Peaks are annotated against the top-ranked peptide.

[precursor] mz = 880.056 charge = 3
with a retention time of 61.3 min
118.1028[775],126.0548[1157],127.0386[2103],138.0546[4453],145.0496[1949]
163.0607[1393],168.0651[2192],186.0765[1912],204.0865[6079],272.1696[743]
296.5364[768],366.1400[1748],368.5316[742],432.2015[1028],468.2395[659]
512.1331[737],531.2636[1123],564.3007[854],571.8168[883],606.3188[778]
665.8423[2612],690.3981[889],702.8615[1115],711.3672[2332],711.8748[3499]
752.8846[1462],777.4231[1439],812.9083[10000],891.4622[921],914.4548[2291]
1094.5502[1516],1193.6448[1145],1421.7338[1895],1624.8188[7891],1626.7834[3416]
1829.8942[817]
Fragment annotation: y2 = 272.1696 | y6 = 690.3981 | y7 = 777.4231 | y8 = 891.4622 | y10++ = 564.3007 | b3 = 432.2015 | b4 = 531.2636 | oxonium HexNAc fragment = 138.0546 | oxonium HexNAc-2H2O = 168.0651 | oxonium HexNAc-H2O = 186.0765 | oxonium HexNAc = 204.0865 | oxonium HexHexNAc = 366.1400 | Y0++ = 711.3672 | Y1++ = 812.9083 | Y2++ = 914.4548 | Y0 = 1421.7338 | Y1 = 1624.8188 | Y0++ 13C = 711.8748
Proposed peptide: FFHVN[+1216.4229]SSAFLPR - highly likely
PTMs: an N-glycan of composition HexNAc2Hex5 on N5
Molecular formula: C114H172N20O51
Theoretical neutral mass: 2637.1480 Da
Share of listed intensity explained: 68%
Cleavages seen: 6 of 11
Order not fixed by the main ion series: S7-L10, P11-R12

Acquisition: The sample was obtained from Rattus norvegicus. Protein cleavage by trypsin. Which instrument and fragmentation? Orbitrap Exploris 480 and HCD.